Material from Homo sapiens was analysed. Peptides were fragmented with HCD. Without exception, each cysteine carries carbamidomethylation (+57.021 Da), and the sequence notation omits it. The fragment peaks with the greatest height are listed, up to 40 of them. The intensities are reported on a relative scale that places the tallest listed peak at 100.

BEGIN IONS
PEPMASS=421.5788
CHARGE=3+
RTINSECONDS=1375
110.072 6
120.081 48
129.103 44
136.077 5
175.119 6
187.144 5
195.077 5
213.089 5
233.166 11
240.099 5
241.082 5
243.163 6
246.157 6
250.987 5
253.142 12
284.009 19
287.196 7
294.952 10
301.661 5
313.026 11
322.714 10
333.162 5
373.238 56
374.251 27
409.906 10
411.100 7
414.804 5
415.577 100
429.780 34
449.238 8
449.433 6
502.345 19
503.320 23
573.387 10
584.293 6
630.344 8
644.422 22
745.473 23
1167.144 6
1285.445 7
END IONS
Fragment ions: 175.119 = y1 +R, 246.157 = y2 +A, 374.251 = y3 +K, 502.345 = y4 +K, 573.387 = y5 +A, 287.196 = y5++, 644.422 = y6 +A, 322.714 = y6++, 745.473 = y7 +T, 373.238 = y7++, 429.780 = y8++ +L, 503.320 = y9++ +F, 243.163 = y4-NH3++, 240.099 = b2-H2O, 241.082 = b2-NH3, 415.577 = precursor-H2O+++, 120.081 = imm F
Possible sequences:
1. QEFLTAAKKAR (99%)
Molecular formula: C56H95N17O16
Theoretical neutral mass: 1261.7143 Da
Precursor mass error: +0.2 ppm
Bonds covered: 9 of 10
Order not shown by the fragments: Q1-E2